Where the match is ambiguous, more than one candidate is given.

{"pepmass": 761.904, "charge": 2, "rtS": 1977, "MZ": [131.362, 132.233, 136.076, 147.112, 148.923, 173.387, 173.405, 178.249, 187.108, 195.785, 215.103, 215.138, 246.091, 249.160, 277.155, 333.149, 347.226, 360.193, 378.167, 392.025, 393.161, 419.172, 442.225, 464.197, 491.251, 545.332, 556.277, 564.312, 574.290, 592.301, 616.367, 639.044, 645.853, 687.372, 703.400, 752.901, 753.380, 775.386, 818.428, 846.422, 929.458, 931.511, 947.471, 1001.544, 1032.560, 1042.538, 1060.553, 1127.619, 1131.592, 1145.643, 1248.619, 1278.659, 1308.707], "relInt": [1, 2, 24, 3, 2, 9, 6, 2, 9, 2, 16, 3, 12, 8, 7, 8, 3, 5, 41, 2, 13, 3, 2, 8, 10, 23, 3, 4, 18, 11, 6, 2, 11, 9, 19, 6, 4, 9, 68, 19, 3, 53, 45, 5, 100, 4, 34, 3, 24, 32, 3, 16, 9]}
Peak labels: 136.076: immonium Y, 147.112: y1+, 187.108: a2+, 215.103: b2+, 215.138: internal-LT, 249.160: internal-YL-CO, 277.155: internal-YL, 347.226: y3+, 378.167: b3+, 491.251: b4+, 545.332: y5+, 574.290: b5-H2O+, 592.301: b5+, 616.367: y6+, 645.853: y12-H2O++, 687.372: b6-H2O+, 703.400: y7+, 752.901: precursor-H2O++, 818.428: y8+, 931.511: y9+, 1032.560: y10+, 1145.643: y11+, 1308.707: y12+
Sequence: DVYLTIDSAPTTVK 99%
Modifications: none
Monoisotopic mass: 1521.7926 Da
Matched intensity: 65%
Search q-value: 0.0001
Source protein: Cytochrome c-type biogenesis protein CcmF (ccmF, A0A0D8FSX0)
Protein's organism: Ferrimicrobium acidiphilum
Precursor neutral mass: 1521.793 Da

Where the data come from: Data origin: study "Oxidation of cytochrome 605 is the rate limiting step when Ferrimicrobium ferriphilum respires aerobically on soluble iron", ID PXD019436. The specimen is from Ferrimicrobium acidiphilum DSM 19497. Sample conditions: run type: fraction series; strain: DSM 19497; material: cells; fraction: basic reverse phase fraction 08. For digestion, trypsin was used. Instrument and fragmentation method: Orbitrap Fusion, HCD.